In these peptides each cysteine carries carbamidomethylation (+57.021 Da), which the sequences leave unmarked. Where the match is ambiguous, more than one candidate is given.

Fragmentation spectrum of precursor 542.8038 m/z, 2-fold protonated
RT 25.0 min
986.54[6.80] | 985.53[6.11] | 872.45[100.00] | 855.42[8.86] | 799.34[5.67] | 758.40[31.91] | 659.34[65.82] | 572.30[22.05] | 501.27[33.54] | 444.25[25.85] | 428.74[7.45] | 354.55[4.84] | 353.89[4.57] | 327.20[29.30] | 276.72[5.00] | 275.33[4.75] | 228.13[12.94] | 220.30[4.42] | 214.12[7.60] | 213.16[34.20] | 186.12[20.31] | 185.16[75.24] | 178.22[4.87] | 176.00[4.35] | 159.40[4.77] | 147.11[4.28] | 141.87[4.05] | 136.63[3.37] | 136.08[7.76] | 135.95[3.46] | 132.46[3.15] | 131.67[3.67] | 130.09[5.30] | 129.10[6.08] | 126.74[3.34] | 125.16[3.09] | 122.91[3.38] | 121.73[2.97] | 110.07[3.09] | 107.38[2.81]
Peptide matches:
1. VLNVSAGPGE[Methyl]K (confidence 0.85)
Modified residues: methylation on E10; Elemental formula: C47H81N13O16; Calculated mass: 1083.5924 Da; Precursor error: +0.6 ppm; Bonds covered: 8 of 10; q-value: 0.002; Protein match: Uncharacterized protein (Fjoh_3246, A5FEV3); Observed mass: 1083.593 Da; Residues whose order the peaks leave open: P8-E10
Fragment ions:
986.54[6.80] y_10 13C | 985.53[6.11] y_10 | 872.45[100.00] y_9 | 855.42[8.86] y_9-NH3 | 799.34[5.67] unknown | 758.40[31.91] y_8 | 659.34[65.82] y_7 | 572.30[22.05] y_6 | 501.27[33.54] y_5 | 444.25[25.85] y_4 | 428.74[7.45] unknown | 354.55[4.84] unknown | 353.89[4.57] unknown | 327.20[29.30] b_3 | 276.72[5.00] unknown | 275.33[4.75] unknown | 228.13[12.94] internal-LN | 220.30[4.42] unknown | 214.12[7.60] internal-NV | 213.16[34.20] b_2 | 186.12[20.31] internal-NV-CO | 185.16[75.24] a_2 | 178.22[4.87] unknown | 176.00[4.35] unknown | 159.40[4.77] unknown | 147.11[4.28] y_1 | 141.87[4.05] unknown | 136.63[3.37] unknown | 136.08[7.76] unknown | 135.95[3.46] unknown | 132.46[3.15] unknown | 131.67[3.67] unknown | 130.09[5.30] y_1-NH3 | 129.10[6.08] y_1-H2O | 126.74[3.34] unknown | 125.16[3.09] unknown | 122.91[3.38] unknown | 121.73[2.97] unknown | 110.07[3.09] unknown | 107.38[2.81] unknown

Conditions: The analysed material came from Flavobacterium johnsoniae UW101. The digesting enzyme was trypsin. Which instrument? Orbitrap Fusion Lumos.